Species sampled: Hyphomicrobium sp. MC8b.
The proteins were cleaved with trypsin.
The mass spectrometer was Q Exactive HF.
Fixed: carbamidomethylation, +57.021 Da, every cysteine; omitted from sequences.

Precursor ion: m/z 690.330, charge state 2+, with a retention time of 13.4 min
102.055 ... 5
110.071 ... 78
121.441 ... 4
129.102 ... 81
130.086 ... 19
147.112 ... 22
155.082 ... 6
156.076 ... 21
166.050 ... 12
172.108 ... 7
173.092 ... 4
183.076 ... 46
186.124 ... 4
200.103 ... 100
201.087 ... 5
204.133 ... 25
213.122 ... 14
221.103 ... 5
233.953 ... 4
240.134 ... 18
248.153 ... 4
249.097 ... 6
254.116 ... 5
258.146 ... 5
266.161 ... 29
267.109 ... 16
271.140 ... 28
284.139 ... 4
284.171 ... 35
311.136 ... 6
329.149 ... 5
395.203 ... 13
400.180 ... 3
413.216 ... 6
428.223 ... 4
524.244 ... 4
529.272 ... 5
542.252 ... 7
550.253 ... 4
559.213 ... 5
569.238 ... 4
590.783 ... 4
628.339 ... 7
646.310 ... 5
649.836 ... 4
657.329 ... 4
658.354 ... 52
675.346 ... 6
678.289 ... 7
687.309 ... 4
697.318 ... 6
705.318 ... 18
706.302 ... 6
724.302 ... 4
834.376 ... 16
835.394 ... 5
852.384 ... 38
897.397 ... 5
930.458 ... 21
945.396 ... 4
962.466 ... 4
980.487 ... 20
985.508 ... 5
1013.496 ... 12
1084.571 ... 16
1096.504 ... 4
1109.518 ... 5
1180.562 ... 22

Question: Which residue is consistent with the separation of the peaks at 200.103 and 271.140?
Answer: Delta = 71.037; match: alanine (A) (residue mass 71.037).

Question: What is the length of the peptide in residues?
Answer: Residues: 11.

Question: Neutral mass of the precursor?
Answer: By the relation M = (m/z − 1.00728) × 2, M is 1378.645 Da.

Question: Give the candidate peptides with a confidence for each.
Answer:
1. AQAEKFYEEHK - 0.99

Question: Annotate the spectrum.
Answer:
| m/z | ion |
|---|---|
| 200.103 | b(2) |
| 129.102 | y(1)-H2O |
| 110.071 | Imm-H |
| 183.076 | b(2)-NH3 |
| 852.384 | y(6) |
| 284.171 | y(2) |
| 266.161 | y(2)-H2O |
| 271.140 | b(3) |
| 147.112 | y(1) |
| 1180.562 | y(9) |
| 980.487 | y(7) |
| 130.086 | y(1)-NH3 |
| 240.134 | internal EK-H2O |
| 705.318 | y(5) |
| 834.376 | y(6)-H2O |
| 267.109 | internal EH |
| 395.203 | y(3)-H2O |
| 542.252 | y(4) |
| 172.108 | a(2) |
| 249.097 | internal EH-H2O |
| 675.346 | b(6) |
| 413.216 | y(3) |
| 1109.518 | y(8) |
| 201.087 | internal AE |
| 258.146 | internal EK |
| 559.213 | internal YEEH |
| 102.055 | Imm-E |
| 646.310 | y(10)-NH3^2 |
| 254.116 | b(3)-NH3 |
| 1096.504 | b(9) |
| 962.466 | y(7)-H2O |
| 524.244 | y(4)-H2O |
| 173.092 | internal AE-CO |
| 657.329 | b(6)-H2O |
| 687.309 | y(5)-H2O |
| 590.783 | y(9)^2 |
| 400.180 | b(4) |

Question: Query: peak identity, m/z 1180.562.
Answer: At m/z 1180.562 the ion is y(9), which denotes the last 9 residues (AEKFYEEHK), charge 1+.

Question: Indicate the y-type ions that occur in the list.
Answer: y1, y2, y3, y4, y5, y6, y7, y8 and y9.

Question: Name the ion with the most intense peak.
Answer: The identity of the m/z 200.103 peak is b(2): the first 2 residues (AQ), charge 1+.

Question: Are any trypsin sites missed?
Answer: 1, namely after K5.